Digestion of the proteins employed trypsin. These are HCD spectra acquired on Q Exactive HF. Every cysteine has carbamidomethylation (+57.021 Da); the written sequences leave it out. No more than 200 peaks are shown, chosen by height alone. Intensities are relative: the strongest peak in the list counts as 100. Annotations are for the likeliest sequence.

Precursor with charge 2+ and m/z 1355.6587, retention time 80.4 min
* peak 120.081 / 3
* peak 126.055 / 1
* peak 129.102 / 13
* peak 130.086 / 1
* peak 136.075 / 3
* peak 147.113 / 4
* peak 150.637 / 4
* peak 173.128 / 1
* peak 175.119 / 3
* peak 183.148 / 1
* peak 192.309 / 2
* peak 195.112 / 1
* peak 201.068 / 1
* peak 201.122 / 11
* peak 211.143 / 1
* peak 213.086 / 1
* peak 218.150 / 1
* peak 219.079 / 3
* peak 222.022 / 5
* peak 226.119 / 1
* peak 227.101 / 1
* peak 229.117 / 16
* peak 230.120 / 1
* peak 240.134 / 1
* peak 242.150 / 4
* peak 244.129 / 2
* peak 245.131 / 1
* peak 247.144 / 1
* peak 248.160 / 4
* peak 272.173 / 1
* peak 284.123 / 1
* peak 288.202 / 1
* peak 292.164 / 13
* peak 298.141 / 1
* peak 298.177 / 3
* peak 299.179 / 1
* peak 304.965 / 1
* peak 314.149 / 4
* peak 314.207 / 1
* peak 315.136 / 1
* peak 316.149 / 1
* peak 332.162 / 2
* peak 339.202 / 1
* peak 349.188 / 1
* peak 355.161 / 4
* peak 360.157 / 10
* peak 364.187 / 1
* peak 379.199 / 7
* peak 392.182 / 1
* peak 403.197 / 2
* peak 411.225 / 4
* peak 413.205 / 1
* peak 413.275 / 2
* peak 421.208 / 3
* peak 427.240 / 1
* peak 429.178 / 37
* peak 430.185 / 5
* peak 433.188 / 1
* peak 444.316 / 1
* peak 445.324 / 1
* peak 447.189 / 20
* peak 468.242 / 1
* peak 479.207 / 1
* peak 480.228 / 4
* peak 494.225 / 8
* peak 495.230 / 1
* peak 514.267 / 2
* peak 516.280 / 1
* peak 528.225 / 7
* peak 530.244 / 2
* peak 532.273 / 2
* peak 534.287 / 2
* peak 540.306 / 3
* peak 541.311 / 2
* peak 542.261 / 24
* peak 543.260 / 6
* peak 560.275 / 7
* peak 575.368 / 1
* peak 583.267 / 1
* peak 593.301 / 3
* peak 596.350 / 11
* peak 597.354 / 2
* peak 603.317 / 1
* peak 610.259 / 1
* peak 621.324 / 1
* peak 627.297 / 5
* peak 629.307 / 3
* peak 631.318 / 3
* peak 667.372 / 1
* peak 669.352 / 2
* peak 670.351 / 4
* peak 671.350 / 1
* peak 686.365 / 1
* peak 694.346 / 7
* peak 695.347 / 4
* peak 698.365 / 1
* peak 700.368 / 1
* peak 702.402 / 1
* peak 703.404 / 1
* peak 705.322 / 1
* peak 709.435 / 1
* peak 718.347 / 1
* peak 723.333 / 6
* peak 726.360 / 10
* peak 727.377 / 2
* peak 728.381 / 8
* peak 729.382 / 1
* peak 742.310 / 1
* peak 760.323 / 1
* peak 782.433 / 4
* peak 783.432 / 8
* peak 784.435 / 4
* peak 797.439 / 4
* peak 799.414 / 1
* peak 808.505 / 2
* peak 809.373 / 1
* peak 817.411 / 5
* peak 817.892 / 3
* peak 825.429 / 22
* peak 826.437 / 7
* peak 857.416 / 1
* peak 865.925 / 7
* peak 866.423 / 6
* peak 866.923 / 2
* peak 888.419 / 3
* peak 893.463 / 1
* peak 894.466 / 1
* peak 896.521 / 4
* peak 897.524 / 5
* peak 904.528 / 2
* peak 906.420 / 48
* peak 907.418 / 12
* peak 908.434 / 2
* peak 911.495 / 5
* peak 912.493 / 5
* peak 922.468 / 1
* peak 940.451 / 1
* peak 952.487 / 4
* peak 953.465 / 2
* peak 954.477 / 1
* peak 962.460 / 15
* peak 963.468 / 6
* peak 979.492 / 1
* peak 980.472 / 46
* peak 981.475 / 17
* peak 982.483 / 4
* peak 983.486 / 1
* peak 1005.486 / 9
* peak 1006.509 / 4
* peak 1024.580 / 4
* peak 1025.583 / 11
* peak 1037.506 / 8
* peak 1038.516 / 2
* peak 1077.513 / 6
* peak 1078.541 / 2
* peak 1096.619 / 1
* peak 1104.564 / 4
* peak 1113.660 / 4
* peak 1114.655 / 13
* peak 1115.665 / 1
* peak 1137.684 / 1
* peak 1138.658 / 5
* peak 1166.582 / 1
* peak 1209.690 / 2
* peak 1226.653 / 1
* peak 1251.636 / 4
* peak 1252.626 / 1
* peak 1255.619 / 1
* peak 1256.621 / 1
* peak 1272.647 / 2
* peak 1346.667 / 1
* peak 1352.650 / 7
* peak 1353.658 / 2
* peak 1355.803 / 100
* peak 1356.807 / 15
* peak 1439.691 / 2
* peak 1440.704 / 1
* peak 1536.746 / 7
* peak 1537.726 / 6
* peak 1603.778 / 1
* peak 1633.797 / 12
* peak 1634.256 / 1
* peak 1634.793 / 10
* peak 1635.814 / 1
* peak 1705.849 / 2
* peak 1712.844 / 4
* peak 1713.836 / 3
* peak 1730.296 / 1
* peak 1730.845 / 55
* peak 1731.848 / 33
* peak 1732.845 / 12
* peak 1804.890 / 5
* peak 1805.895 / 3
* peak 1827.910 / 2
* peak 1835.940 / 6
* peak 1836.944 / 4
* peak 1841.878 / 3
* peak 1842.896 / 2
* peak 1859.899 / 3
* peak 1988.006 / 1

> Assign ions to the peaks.
- y1, 147.11
- y2, 248.16
- y3, 379.20
- y4, 494.23
- y5, 593.30
- y6, 694.35
- y7, 809.37
- y8, 906.42
- y9, 1005.49
- y10, 1104.56
- y11, 1251.64
- y13, 1439.69
- y14, 1536.75
- y15, 1633.80
- y15++, 817.41
- y16, 1730.85
- y16++, 865.93
- y17, 1859.90
- y18, 1988.01
- b2, 229.12
- b3, 360.16
- b4, 447.19
- b5, 560.28
- b6, 723.33
- b8, 980.47
- b9, 1077.51
- b15, 1705.85
- b16, 1804.89
- b21++, 1166.58
- y1-H2O, 129.10
- y1-NH3, 130.09
- y8-H2O, 888.42
- y16-H2O, 1712.84
- y16-NH3++, 857.42
- y17-H2O, 1841.88
- b4-H2O, 429.18
- b5-H2O, 542.26
- b6-H2O, 705.32
- b8-H2O, 962.46
- a2, 201.12
- a3, 332.16
- a6, 695.35
- prec-H2O++, 1346.67
- internal PP, 195.11
- internal MS-H2O, 201.07
- internal PD, 213.09
- internal MS, 219.08
- internal EP, 227.10
- internal IM, 245.13
- internal FV, 247.14
- internal YK, 292.16
- internal DTV-H2O, 298.14
- internal DTV, 316.15
- internal PPPG, 349.19
- internal SIY, 364.19
- internal YKE-H2O, 403.20
- internal VVPD, 411.23
- internal VPDT, 413.21
- internal YKE, 421.21
- internal PGMF, 433.19
- internal PPPGM, 480.23
- internal MSIY, 495.23
- internal PDTVD, 528.23
- internal PPGMF, 530.24
- internal IYKE, 534.29
- internal PPPGMF, 627.30
- internal PPGMFV, 629.31
- imm(F), 120.08
- imm(Y), 136.08
- b2 13C, 230.12
- b4-H2O 13C, 430.19
- b5-H2O 13C, 543.26
- y16++ 13C, 866.42
- y16++ 13C2, 866.92
- y8 13C, 907.42
- b8-H2O 13C, 963.47
- b8 13C, 981.48
- b8 13C2, 982.48
- b8 13C3, 983.49
- y13 13C, 1440.70
- y15 13C, 1634.79
- y16-H2O 13C, 1713.84
- y16 13C, 1731.85
- y16 13C2, 1732.85
- b16 13C, 1805.90
- y17-H2O 13C, 1842.90

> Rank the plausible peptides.
1. DIMSIYKEPPPGMFVVPDTVDMTK [99%]

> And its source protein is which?
Ubiquitin-conjugating enzyme E2 Z (Ube2z, Q3UE37), residues 109 to 132.

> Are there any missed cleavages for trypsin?
1, C-terminal to K7.